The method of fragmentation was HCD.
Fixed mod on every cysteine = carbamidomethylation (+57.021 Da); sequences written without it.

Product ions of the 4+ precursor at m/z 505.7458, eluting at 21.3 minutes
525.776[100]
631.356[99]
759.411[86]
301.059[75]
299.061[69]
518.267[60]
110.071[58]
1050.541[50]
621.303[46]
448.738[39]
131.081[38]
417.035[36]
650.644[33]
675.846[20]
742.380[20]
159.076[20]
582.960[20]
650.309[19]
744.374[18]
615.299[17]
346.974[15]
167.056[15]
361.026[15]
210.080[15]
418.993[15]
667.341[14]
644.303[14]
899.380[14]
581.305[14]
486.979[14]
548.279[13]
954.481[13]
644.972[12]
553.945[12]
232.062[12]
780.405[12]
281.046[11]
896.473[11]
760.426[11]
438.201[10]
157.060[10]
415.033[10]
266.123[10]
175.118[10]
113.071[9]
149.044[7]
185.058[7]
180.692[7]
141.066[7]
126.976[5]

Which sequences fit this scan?
ASDSTAHTAQPGHQLGNTAR
Posterior probability: 0.99

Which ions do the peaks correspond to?
175.118 = y1, 518.267 = y5, 631.356 = y6, 759.411 = y7, 896.473 = y8, 448.738 = y8++, 1050.541 = y10, 525.776 = y10++, 675.846 = y13++, 744.374 = y14++, 553.945 = y16+++, 582.960 = y17+++, 621.303 = y18+++, 650.309 = y19+++, 159.076 = b2, 742.380 = y7-NH3, 667.341 = y13-NH3++, 141.066 = b2-H2O, 131.081 = a2, 266.123 = internal HQ, 110.071 = immonium H, 650.644 = y19+++ isotope

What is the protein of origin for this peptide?
Protein FAM221B (FAM221B, A6H8Z2), residues 185 to 204.